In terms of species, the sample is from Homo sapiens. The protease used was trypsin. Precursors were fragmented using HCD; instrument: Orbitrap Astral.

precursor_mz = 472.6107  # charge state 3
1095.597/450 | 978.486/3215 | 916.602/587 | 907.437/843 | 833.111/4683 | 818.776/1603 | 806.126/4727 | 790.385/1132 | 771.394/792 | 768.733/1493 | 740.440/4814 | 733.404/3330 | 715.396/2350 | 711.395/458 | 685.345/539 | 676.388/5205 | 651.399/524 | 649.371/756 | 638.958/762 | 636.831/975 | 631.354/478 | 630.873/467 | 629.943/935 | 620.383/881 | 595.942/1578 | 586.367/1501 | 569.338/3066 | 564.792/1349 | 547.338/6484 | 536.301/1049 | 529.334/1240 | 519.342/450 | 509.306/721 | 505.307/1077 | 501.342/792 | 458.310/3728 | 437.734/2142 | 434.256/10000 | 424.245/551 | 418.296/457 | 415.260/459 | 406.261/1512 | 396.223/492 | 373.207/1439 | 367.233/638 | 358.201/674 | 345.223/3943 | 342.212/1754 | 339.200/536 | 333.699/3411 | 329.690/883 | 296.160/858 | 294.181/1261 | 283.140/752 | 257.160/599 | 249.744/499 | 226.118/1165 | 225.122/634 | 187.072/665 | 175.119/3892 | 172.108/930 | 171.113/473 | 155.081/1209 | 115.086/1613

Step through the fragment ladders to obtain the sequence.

The precursor sits at m/z 472.6107 with charge 3+, so the neutral mass is 1414.810 Da.

In the y series, reading runs from the C-terminus and begins at water plus a proton (19.018):
y1 175.119: +156.101 = R
y3 345.223: +170.104 = possibly A + V, or G + L/I (order not shown)
y4 458.310: +113.087 = L/I
y5 586.367: +128.057 = Q
y7 740.440: +154.073 = possibly G + P (order not shown)
The last y ion falls 675.38 short of MH+, which corresponds to unidentified residues

b series, N-terminal end first, starting from the mass of a proton (1.007):
b1 434.256: +433.249 = E with the terminal +304.21
b2 547.338: +113.082 = L/I
b3 676.388: +129.050 = E
b4 733.404: +57.016 = G

Across the two ladders, b 733.404 to the complement of y 586.367: 97.05 = P

The steps fix [TMTpro]-ELEGPQL(170.104 Da)R, where a mass stands for residues that they leave open. Leu and Ile weigh the same, so both are written L.

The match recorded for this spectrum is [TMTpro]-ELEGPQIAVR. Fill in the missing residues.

Gap 170.104 -> AV (170.106)
Calculated mass 1414.810 Da; observed 1414.810 Da.

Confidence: 99%
Ions assigned: GP internal at 155.08, AV internal at 171.11, y1 at 175.12, EG internal at 187.07, PQ internal at 226.12, y2-NH3 at 257.16, GPQ internal at 283.14, y6-NH3++ at 333.70, PQI internal at 339.20, y6++ at 342.21, y3 at 345.22, GPQI internal at 396.22, a1 at 406.26, b1 at 434.26, y4 at 458.31, PQIAV internal at 509.31, a2 at 519.34, b2-H2O at 529.33, b2 at 547.34, y5-NH3 at 569.34, y5 at 586.37, b3 at 676.39, b4-H2O at 715.40, b4 at 733.40, y7 at 740.44